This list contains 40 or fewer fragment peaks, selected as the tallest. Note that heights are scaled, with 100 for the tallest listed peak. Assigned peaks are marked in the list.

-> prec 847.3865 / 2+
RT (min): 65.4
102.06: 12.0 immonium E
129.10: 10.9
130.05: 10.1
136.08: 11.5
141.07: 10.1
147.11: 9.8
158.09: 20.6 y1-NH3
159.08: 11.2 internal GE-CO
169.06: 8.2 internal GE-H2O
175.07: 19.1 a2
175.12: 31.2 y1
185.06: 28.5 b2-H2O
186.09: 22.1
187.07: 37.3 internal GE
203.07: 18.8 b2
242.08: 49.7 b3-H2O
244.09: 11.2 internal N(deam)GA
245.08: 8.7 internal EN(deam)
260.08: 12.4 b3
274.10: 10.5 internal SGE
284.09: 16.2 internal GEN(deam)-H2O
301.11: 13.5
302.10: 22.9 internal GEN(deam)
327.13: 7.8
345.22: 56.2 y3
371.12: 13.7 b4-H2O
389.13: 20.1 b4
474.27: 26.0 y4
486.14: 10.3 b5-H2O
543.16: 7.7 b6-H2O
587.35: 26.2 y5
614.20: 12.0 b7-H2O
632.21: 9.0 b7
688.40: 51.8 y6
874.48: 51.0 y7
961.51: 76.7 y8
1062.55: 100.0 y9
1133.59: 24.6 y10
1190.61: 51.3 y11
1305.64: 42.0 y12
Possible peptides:
#1 DSGEN(deam)GATSWTLEGLR (99%)
Molecular formula: C70H108N20O29; Error: -0.4 ppm; Intensity explained: 90%; Bond coverage: 13 of 15; Protein match: RNA polymerase II transcriptional coactivator (Ssb-c31a, Q9VLR5); Residues: 40-55; Neutral mass: 1692.758 Da

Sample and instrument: Biological source: Drosophila melanogaster. The sample was digested using trypsin. Instrument used: Q Exactive. Fragmentation used: HCD.